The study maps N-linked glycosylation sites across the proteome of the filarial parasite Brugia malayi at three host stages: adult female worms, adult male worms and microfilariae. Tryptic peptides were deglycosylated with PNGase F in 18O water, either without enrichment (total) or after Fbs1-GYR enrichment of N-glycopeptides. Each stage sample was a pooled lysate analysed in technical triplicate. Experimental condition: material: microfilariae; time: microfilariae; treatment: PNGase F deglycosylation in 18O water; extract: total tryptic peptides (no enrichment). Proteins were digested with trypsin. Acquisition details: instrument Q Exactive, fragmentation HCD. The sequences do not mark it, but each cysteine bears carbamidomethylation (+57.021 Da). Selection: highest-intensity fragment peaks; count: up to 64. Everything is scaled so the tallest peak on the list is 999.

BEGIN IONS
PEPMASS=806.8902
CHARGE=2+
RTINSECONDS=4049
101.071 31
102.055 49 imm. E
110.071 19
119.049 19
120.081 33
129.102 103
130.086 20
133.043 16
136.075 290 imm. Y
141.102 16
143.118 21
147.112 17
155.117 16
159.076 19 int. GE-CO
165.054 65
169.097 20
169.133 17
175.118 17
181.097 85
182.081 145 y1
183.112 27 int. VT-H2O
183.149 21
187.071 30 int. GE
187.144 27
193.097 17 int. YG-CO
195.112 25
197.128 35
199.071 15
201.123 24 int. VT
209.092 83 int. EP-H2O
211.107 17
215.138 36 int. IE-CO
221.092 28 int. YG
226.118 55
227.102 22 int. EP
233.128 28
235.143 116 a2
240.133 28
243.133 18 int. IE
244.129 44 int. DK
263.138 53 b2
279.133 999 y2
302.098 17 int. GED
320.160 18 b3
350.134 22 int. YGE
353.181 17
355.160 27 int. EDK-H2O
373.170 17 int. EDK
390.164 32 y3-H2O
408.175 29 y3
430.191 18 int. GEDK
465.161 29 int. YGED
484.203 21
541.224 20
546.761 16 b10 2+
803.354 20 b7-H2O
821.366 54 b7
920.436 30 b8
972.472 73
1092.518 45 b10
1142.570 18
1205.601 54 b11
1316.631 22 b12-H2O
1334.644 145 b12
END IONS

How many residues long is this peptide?
The peptide is 14 residues long.

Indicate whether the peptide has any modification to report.
No modifications to list.

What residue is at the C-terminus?
Tyrosine (Y)

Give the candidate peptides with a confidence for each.
VYGEDKEVTAIEPY, probability 99%

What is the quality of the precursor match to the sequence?
The calculated m/z equals 806.8907; accordingly, the error equals -0.6 ppm.

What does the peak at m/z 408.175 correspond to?
The peak at m/z 408.175 belongs to y3, i.e. the last 3 residues (EPY), charge 1+.